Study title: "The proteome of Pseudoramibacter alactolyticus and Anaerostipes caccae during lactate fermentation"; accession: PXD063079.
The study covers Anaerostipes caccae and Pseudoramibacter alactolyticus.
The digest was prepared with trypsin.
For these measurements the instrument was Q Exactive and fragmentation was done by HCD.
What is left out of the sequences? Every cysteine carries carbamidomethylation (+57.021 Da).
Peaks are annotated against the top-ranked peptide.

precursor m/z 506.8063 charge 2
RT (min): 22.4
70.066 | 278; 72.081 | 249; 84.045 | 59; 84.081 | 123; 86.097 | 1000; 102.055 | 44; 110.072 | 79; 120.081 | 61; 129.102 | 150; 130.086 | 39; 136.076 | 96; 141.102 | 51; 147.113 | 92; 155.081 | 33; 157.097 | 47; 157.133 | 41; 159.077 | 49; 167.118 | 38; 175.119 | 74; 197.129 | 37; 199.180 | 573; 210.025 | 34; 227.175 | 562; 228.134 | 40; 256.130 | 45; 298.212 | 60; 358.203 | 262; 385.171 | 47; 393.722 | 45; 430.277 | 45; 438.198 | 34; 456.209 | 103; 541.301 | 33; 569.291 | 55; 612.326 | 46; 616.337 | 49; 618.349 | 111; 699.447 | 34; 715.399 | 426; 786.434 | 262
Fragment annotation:
ion	m/z
imm. L/I	86.097
a2	199.180
b2	227.175
y7	715.399
imm. P	70.066
y7++	358.203
y8	786.434
y1-H2O	129.102
imm. K-NH3	84.081
y6	618.349
PGTEA internal	456.209
y1	147.113
b3	298.212
imm. E-H2O	84.045
PGTEAI internal	569.291
GT internal	159.077
PGTE internal	385.171
y8++	393.722
PGT internal	256.130
imm. E	102.055
y1-NH3	130.086
PG internal	155.081
Call: LLAPGTEAIK (confidence 0.90)
Modifications: none
Elemental formula: C46H81N11O14
Calculated mass: 1011.5964 Da
Mass error: +1.6 ppm
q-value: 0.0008
Protein match: Fructose-1,6-bisphosphate aldolase, class II (fba, E6MI11)
Taxon: Pseudoramibacter alactolyticus
Observed mass: 1011.598 Da
Order taken from the database: G5-I9